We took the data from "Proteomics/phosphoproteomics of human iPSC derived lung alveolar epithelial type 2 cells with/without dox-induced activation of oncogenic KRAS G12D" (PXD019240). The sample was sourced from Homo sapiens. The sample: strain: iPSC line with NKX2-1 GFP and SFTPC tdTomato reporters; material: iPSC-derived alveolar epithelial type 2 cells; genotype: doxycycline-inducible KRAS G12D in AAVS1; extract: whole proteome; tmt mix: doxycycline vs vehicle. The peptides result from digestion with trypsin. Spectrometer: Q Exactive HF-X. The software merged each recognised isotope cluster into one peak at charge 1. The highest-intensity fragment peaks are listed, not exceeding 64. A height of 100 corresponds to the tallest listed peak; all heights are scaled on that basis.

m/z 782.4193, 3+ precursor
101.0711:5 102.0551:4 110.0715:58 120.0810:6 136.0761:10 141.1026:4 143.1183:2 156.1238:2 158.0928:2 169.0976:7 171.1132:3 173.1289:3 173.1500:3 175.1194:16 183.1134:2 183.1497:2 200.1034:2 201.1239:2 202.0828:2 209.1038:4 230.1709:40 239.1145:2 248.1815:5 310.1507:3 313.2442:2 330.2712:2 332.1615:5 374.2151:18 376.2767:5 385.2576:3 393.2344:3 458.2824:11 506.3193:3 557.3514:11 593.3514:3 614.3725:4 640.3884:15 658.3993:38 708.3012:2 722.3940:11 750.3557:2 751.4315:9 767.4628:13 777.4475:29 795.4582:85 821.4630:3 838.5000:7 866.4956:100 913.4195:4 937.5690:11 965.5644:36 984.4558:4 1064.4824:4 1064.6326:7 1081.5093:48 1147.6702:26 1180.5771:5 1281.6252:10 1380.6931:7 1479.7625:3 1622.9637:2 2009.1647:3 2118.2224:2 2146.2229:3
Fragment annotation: y1+ +R (175.12) | y3+ +AQ (374.22) | y6+ +FND (750.36) | y7+ +Y (913.42) | y8+ +A (984.46) | y9+ +P (1081.51) | y10+ +V (1180.58) | y11+ +T (1281.63) | y12+ +V (1380.69) | y13+ +V (1479.76) | b1+ +[TMT6plex]-K[Succinyl] (458.28) | b2+ +V (557.35) | b3+ +T (658.40) | b4+ +H (795.46) | b5+ +A (866.50) | b6+ +V (965.56) | b7+ +V (1064.63) | y1-NH3+ (158.09) | y9-NH3+ (1064.48) | b3-H2O+ (640.39) | b4-H2O+ (777.45) | b8-H2O+ (1147.67) | a4+ (767.46) | a5+ (838.50) | a6+ (937.57) | internal PA-CO (141.10) | internal AV-CO (143.12) | internal PA (169.10) | internal AV (171.11) | internal VT-CO (173.13) | internal VT-H2O (183.11) | internal AQ (200.10) | internal VT (201.12) | internal HA (209.10) | internal TH (239.11) | internal THA (310.15) | internal PAY (332.16) | internal PAYFND (708.30) | imm(Q) (101.07) | imm(H) (110.07) | imm(F) (120.08) | imm(Y) (136.08) | intact tag (230.17)
Proposed sequence: [TMT6plex]-K[Succinyl]VTHAVVTVPAYFNDAQR (probable, 90%)
Calculated monoisotopic mass: 2344.2378 Da; Protein: Endoplasmic reticulum chaperone BiP (HSPA5, P11021); Order not fixed by the main ion series: F13-D15, A16-Q17